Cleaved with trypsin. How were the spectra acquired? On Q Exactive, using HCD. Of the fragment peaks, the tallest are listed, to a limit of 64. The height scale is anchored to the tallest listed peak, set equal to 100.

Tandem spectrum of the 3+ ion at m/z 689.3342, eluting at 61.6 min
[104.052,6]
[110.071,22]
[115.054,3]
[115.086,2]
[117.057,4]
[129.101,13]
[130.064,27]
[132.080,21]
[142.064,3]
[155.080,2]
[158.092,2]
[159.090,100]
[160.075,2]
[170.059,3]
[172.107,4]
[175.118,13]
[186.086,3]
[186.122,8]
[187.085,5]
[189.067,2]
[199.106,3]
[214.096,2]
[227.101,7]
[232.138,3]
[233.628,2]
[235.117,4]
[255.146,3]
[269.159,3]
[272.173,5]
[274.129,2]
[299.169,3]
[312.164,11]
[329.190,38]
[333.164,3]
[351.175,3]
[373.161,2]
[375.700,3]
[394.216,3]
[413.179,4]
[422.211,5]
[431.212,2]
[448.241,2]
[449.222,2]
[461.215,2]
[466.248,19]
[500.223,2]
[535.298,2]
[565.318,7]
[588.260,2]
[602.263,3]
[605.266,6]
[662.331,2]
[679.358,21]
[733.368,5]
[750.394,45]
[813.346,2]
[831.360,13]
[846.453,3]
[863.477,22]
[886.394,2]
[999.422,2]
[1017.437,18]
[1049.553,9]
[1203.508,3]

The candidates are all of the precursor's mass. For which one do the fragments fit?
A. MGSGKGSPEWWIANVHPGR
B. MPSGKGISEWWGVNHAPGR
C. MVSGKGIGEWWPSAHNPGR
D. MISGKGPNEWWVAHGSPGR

A = MGSGKGSPEWWIANVHPGR.

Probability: 99%
Peak assignments: imm W 159.090; y7 750.394; y3 329.190; y8 863.477; imm H 110.071; y6 679.358; y4 466.248; b10 1017.437; b9 831.360; y1 175.118; y3-NH3 312.164; y9 1049.553; internal-GK 186.122; y5 565.318; internal-PE 227.101; imm M 104.052; b7 605.266; internal-ANVH 422.211; y7-NH3 733.368; internal-HP 235.117; internal-PEW 413.179; internal-AN 186.086; b11 1203.508; internal-PE-CO 199.106; internal-IAN 299.169; y7²⁺ 375.700; y2 232.138; b11²⁺ 602.263; y8-NH3 846.453; internal-NVH 351.175; y1-NH3 158.092; b2 189.067; internal-WW 373.161; b10-H2O 999.422; b9-H2O 813.346; y4²⁺ 233.628; y6-NH3 662.331; b6-H2O 500.223; y4-H2O 448.241; b5 461.215; internal-PG 155.080; y4-NH3 449.222